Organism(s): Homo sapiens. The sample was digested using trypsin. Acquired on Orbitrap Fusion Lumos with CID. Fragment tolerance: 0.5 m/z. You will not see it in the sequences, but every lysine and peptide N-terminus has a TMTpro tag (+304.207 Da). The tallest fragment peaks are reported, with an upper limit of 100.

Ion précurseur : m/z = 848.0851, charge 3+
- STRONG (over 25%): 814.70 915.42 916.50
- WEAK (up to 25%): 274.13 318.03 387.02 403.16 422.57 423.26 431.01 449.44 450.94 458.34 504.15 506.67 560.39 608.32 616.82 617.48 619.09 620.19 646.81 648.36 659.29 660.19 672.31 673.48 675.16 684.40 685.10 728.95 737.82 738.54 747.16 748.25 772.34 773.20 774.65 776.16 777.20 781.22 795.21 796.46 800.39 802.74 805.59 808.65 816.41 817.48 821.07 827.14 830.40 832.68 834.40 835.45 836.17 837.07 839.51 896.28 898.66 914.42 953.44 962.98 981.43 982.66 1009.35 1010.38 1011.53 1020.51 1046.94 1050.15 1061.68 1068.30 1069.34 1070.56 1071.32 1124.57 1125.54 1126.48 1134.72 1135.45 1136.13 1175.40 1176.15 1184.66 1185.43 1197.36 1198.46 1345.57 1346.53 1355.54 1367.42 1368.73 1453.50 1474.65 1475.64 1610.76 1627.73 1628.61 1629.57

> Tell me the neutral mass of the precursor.
In daltons, 2541.233, from (m/z − 1.00728) × 3.

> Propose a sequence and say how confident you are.
  GSPLNAAPYGIESM(+15.99)SQDTEVR (prob. 99%)

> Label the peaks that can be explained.
814.70 [y14 2+], 915.42 [b7], 916.50 [b7 isotope], 1184.66 [b20 2+], 673.48 [b11 2+], 1070.56 [b18 2+], 422.57 [b6 2+], 834.40 [y7], 805.59 [y14-H2O 2+ or y14-NH3 2+], 1068.30 [y9], 458.34 [b7 2+], 619.09 [y5], 616.82 [b10 2+], 1069.34 [y9 isotope], 1135.45 [b19 2+], 1126.48 [b19-H2O 2+ or b19-NH3 2+], 981.43 [y8], 1627.73 [y14], 504.15 [y4], 1197.36 [y10], 659.29 [b4], 1198.46 [y10 isotope], 403.16 [y3], 737.82 [b12 2+], 684.40 [y12 2+], 274.13 [y2], 620.19 [y5 isotope], 747.16 [y6], 835.45 [y7 isotope], 1367.42 [y12], 1474.65 [b12], 660.19 [b4 isotope], 1345.57 [b11]

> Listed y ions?
y2, y3, y4, y5, y6, y7, y8, y9, y10, y12 and y14.

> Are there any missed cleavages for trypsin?
None present.

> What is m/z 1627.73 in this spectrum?
mz=1627.73; ion=y14; description=the last 14 residues (PYGIESMSQDTEVR), charge 1+

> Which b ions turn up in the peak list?
b4, b6, b7, b10, b11, b12, b18, b19 and b20.